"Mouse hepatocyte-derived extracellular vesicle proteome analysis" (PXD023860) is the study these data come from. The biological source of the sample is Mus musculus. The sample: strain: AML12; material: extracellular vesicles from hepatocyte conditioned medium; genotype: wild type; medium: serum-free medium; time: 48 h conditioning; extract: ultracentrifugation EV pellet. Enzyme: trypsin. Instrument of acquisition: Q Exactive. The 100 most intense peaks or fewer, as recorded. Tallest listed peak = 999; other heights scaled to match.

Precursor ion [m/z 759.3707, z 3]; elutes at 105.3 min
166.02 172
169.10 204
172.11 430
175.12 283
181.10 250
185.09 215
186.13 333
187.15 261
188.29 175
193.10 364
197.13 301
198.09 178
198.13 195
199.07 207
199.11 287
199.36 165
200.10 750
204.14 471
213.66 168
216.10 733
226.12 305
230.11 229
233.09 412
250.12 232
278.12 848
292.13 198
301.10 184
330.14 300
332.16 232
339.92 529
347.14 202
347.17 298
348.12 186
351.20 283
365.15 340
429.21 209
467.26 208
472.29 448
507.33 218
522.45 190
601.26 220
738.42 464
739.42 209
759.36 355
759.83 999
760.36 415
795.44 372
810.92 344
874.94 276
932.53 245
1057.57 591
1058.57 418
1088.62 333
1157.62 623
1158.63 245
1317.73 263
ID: YNSYQSFQTPQHPSFLFK(+57.02) - 40%
Neutral mass: 2275.090 Da
Fragment matches: b(2) 278.12; y(9) 1157.62; y(1) 204.14; y(6) 795.44; y(13)^2+ 810.92; b(3) 365.15; y(1)-18 186.13; y(2) 351.20; y(14)^2+ 874.94; y(9) 13C 1158.63; a(2) 250.12; internal PSF 332.16; b(3)-18 347.14; b(3)-17 348.12